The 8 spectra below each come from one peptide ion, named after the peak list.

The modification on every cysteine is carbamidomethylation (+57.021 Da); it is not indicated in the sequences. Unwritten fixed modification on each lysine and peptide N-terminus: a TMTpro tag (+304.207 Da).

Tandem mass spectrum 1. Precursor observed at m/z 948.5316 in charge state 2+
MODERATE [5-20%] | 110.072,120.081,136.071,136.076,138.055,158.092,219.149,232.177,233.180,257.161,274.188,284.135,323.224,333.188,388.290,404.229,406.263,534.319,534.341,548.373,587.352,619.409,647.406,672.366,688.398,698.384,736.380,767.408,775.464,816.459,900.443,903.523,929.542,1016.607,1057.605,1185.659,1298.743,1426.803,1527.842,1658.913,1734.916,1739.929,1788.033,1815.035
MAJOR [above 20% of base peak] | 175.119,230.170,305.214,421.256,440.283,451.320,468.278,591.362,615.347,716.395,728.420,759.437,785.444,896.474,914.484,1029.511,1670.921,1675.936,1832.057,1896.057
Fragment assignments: y1-NH3 = 158.092, y1 = 175.119, whole tag = 305.214, b1 = 406.263, b2 = 534.319, a3 = 619.409, b3 = 647.406, y7-CH4SO = 759.437, b4 = 775.464, y8-CH4SO = 816.459, b5 = 903.523, y9-CH4SO = 929.542, b6 = 1016.607, y10-CH4SO = 1057.605, y11-CH4SO = 1185.659, y12-CH4SO = 1298.743, y13-CH4SO = 1426.803, prec = 1896.057
Hits:
  TQLQQLGVTLSM(ox)TR (prob. 90%)
Elemental formula: C74[13C]7H143N21[15N]2O26S | Calculated monoisotopic mass: 1895.0471 Da | Error: +0.8 ppm | Intensity explained: 21% | Bonds covered: 7 of 13 | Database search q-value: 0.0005 | Species: Homo sapiens | Observed mass: 1895.049 Da

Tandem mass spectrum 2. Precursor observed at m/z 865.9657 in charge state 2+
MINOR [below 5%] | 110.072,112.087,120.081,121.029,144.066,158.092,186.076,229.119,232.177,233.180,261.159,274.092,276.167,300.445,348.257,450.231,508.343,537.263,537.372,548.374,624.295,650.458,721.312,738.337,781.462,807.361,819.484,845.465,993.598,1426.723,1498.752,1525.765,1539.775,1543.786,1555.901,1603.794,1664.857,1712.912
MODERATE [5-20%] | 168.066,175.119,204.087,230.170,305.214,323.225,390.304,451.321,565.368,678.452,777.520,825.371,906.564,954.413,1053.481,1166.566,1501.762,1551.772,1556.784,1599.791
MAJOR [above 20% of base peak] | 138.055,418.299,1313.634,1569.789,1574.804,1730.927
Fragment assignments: imm. R-NH3 = 112.087, imm. F = 120.081, y1-NH3 = 158.092, y1 = 175.119, y2 = 276.167, whole tag = 305.214, a1 = 390.304, b1 = 418.299, y4 = 450.231, y5 = 537.263, a2 = 537.372, b2 = 565.368, y6 = 624.295, a3 = 650.458, b3 = 678.452, y7-NH3 = 721.312, y7 = 738.337, b4 = 777.520, y8-H2O = 807.361, y8 = 825.371, b5 = 906.564, y9 = 954.413, b6 = 993.598, y10 = 1053.481, y11 = 1166.566, y12 = 1313.634, b12-NH3 = 1539.775, prec = 1730.927
Hits:
  LFIVESNSSSSTR (prob. 99%)
Elemental formula: C68[13C]7H124N18[15N]2O26 | Calculated monoisotopic mass: 1729.9171 Da | Error: -0.2 ppm | Intensity explained: 45% | Bonds covered: 11 of 12 | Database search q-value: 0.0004 | Species: Homo sapiens | Observed mass: 1729.917 Da

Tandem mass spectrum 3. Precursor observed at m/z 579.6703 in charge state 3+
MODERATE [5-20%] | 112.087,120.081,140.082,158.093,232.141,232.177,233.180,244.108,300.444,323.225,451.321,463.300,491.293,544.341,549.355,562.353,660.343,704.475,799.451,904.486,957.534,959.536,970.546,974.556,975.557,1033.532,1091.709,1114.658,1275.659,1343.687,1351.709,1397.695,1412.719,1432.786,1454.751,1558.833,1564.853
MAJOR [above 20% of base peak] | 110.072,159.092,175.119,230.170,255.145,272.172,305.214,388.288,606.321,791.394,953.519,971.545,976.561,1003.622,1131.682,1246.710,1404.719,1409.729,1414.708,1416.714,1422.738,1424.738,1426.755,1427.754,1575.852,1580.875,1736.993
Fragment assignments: imm. R-NH3 = 112.087, y1-NH3 = 158.093, imm. W = 159.092, y1 = 175.119, y2-NH3 = 255.145, y2 = 272.172, whole tag = 305.214, a1 = 463.300, b1 = 491.293, b2 = 606.321, y3 = 704.475, b4 = 791.394, b5 = 904.486, y6 = 1003.622, b6 = 1033.532, y7-NH3 = 1114.658, y7 = 1131.682, y8 = 1246.710, prec = 1736.993
Hits:
  WDQGLEKPR (prob. 99%)
Elemental formula: C66[13C]14H127N17[15N]4O21 | Calculated monoisotopic mass: 1735.9866 Da | Error: +1.4 ppm | Intensity explained: 34% | Bonds covered: 8 of 8 | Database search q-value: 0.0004 | Species: Homo sapiens | Observed mass: 1735.989 Da

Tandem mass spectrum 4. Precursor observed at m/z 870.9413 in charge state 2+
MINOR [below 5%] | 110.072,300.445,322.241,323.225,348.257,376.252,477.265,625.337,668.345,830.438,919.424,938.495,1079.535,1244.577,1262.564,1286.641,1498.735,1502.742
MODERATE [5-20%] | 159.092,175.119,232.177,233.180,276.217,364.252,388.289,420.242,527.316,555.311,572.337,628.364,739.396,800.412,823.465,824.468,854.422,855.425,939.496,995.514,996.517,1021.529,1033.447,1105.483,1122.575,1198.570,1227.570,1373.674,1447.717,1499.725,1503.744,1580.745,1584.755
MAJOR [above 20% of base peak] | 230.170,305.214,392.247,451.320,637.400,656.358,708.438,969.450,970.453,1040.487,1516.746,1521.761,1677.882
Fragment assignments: imm. W = 159.092, whole tag = 305.214, a1 = 364.252, b1 = 392.247, y1 = 451.320, a2 = 527.316, b2 = 555.311, a3 = 628.364, y2 = 637.400, b3 = 656.358, y3 = 708.438, b4-CH4SO = 739.396, y4 = 823.465, b5-CH4SO = 854.422, y5 = 938.495, b6-CH4SO = 969.450, y6-CH4SO = 1021.529, b6 = 1033.447, b7-CH4SO = 1040.487, y7-CH4SO = 1122.575
Hits:
  SYTM(ox)DDAWK (prob. 99%)
Elemental formula: C65[13C]14H119N13[15N]4O24S | Calculated monoisotopic mass: 1739.8686 Da | Error: -0.3 ppm | Intensity explained: 42% | Bonds covered: 8 of 8 | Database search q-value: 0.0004 | Species: Homo sapiens | Observed mass: 1739.868 Da

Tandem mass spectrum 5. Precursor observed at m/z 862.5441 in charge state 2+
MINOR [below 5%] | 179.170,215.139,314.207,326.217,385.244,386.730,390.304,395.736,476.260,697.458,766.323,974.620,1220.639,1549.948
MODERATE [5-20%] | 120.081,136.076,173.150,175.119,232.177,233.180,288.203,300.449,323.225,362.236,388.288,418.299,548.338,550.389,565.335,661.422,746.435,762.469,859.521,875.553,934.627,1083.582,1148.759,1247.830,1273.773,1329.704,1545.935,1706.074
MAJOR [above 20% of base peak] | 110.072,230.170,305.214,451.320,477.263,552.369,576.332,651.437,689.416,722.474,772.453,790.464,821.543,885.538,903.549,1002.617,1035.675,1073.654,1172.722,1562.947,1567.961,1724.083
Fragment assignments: int(LT) = 215.139, whole tag = 305.214, int(VLT) = 314.207, b1 = 362.236, int(TIVA) = 385.244, y1 = 451.320, b2 = 477.263, a3 = 548.338, y2 = 552.369, b3 = 576.332, y3 = 651.437, a4 = 661.422, b4 = 689.416, y4 = 722.474, a5 = 762.469, b5-H2O = 772.453, b5 = 790.464, y5 = 821.543, a6 = 875.553, b6-H2O = 885.538, b6 = 903.549, y6 = 934.627, a7 = 974.620, b7 = 1002.617, y7 = 1035.675, b8 = 1073.654, y8 = 1148.759, b9 = 1172.722, y9 = 1247.830, b10 = 1273.773, prec = 1724.083
Hits:
  GDVLTIVAVTK (prob. 99%)
Elemental formula: C66[13C]14H140N14[15N]4O22 | Calculated monoisotopic mass: 1723.0741 Da | Error: -0.2 ppm | Intensity explained: 74% | Bonds covered: 10 of 10 | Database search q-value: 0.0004 | Species: Homo sapiens | Observed mass: 1723.074 Da

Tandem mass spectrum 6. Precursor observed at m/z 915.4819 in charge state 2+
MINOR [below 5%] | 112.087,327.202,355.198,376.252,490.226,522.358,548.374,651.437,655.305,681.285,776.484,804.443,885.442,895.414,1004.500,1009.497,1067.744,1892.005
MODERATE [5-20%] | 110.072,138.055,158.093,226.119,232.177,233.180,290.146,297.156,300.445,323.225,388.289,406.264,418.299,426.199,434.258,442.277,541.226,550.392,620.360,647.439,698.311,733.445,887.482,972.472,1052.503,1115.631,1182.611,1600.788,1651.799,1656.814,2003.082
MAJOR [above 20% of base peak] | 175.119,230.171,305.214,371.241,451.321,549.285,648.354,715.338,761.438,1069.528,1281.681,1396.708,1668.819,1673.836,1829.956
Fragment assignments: imm. R-NH3 = 112.087, y1-NH3 = 158.093, y1 = 175.119, int(PQ) = 226.119, y2 = 290.146, int(PQA) = 297.156, whole tag = 305.214, int(IPSG) = 355.198, a1 = 406.264, int(PQAE) = 426.199, b1 = 434.258, y4 = 490.226, int(PQAED) = 541.226, b2 = 549.285, a3 = 620.360, b3 = 648.354, y6-NH3 = 698.311, y6 = 715.338, a4 = 733.445, b4 = 761.438, y8 = 885.442, y9 = 972.472, y10-NH3 = 1052.503, y10 = 1069.528, b8 = 1115.631, y11 = 1182.611, y12 = 1281.681, y13 = 1396.708, prec = 1829.956
Hits:
  EDVIPSGIPQAEDR (prob. 99%)
Elemental formula: C72[13C]7H129N19[15N]2O28 | Calculated monoisotopic mass: 1828.9491 Da | Error: +0.1 ppm | Intensity explained: 60% | Bonds covered: 10 of 13 | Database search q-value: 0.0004 | Species: Homo sapiens | Observed mass: 1828.949 Da

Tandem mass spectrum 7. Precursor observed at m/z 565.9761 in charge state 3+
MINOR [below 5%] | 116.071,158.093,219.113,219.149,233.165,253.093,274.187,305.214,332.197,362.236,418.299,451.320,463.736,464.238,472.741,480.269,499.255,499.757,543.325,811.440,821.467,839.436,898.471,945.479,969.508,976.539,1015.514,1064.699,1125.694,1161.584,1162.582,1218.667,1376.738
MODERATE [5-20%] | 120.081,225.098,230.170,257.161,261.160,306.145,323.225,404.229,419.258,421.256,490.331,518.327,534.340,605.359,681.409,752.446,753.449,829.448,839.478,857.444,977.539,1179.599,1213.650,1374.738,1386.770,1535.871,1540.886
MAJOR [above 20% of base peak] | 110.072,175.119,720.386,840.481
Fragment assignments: imm. H = 110.072, imm. F = 120.081, y1-NH3 = 158.093, y1 = 175.119, int(AF) = 219.113, int(HS) = 225.098, int(FL-CO) = 233.165, int(DH) = 253.093, y2-NH3 = 257.161, int(FL) = 261.160, y2 = 274.187, whole tag = 305.214, int(SAF) = 306.145, int(AFL) = 332.197, b1 = 362.236, y3-NH3 = 404.229, b2 = 419.258, y3 = 421.256, b7-H2O++ = 463.736, b7-H2O++ M+1 = 464.238, b7++ = 472.741, a3 = 490.331, b8-H2O++ = 499.255, b8-H2O++ M+1 = 499.757, b3 = 518.327, y4 = 534.340, b4 = 605.359, y5 = 681.409, b5 = 720.386, y6 = 752.446, y7-H2O = 821.467, a6 = 829.448, b6-H2O = 839.436, y7 = 839.478, b6 = 857.444, y8 = 976.539, b8 = 1015.514, b9 = 1162.582
Hits:
  GGVSDHSAFLFVR (prob. 99%)
Elemental formula: C71[13C]7H119N19[15N]2O21 | Calculated monoisotopic mass: 1694.9065 Da | Error: -0.0 ppm | Intensity explained: 71% | Bonds covered: 12 of 12 | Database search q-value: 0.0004 | Species: Homo sapiens | Observed mass: 1694.906 Da

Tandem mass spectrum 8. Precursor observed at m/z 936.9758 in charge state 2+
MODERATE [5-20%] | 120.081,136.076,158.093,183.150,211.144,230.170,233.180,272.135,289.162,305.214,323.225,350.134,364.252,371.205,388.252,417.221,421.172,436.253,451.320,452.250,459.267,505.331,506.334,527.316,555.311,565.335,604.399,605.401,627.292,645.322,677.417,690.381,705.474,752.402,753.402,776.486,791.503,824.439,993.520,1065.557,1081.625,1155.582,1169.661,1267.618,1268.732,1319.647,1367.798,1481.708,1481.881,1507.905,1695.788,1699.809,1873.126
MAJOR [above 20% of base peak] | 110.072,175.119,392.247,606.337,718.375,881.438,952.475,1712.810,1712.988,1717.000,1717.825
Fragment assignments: imm. F = 120.081, imm. Y = 136.076, y1-NH3 = 158.093, y1 = 175.119, y3-NH3 = 272.135, y3 = 289.162, whole tag = 305.214, int(SDF) = 350.134, a1 = 364.252, y4-NH3 = 371.205, b1 = 392.247, int(SDFA) = 421.172, y5 = 459.267, a2 = 527.316, b2 = 555.311, y6 = 606.337, a3 = 690.381, b3 = 718.375, b4 = 881.438, b5 = 952.475, b6 = 1065.557, y11 = 1155.582, b8 = 1267.618, y13 = 1481.708
Hits:
  SYYYAISDFAVGGR (prob. 99%)
Elemental formula: C81[13C]7H126N18[15N]2O25 | Calculated monoisotopic mass: 1871.9379 Da | Error: -0.4 ppm | Intensity explained: 38% | Bonds covered: 10 of 13 | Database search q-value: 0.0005 | Species: Homo sapiens | Observed mass: 1871.937 Da

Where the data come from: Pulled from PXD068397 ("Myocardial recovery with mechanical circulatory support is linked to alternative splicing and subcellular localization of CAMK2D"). Taxonomy: Homo sapiens. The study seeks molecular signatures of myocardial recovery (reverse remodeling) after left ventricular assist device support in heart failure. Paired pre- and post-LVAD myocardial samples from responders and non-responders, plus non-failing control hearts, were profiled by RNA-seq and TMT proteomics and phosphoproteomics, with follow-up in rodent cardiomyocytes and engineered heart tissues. The peptides come from proteins digested with trypsin. Instrument used: Q Exactive HF-X. Peaks come from MaxQuant's processed lists, in which most multiply charged fragments are given as 1+.